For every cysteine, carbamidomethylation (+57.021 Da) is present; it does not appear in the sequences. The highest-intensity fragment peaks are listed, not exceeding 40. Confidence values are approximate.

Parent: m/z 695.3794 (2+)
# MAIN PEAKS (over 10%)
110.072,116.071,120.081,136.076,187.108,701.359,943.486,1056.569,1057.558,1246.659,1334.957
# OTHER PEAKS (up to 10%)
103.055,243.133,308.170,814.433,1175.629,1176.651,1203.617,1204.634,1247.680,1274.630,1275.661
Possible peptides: {"RISNETLEIFAP": "90%"}
Modifications: none
Calculated monoisotopic mass: 1388.7300 Da
Precursor mass error: +10.3 ppm
Matched intensity: 69%
Bond coverage: 6 of 11
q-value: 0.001
Source protein: GTP pyrophosphokinase (relA, O54408)
Precursor neutral mass: 1388.744 Da
Labelled peaks: 116.07 y1, 120.08 imm F, 187.11 y2, 243.13 internal LE, 701.36 b6, 814.43 b7, 943.49 b8, 1056.57 b9

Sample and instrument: Sampled organism(s): Bacillus subtilis subsp. subtilis str. 168. Recorded for this sample: strain: 168; material: affinity pull-down eluate; extract: SDS-PAGE gel band, in-gel trypsin digest. Enzymatic digestion was performed using trypsin. These are HCD spectra.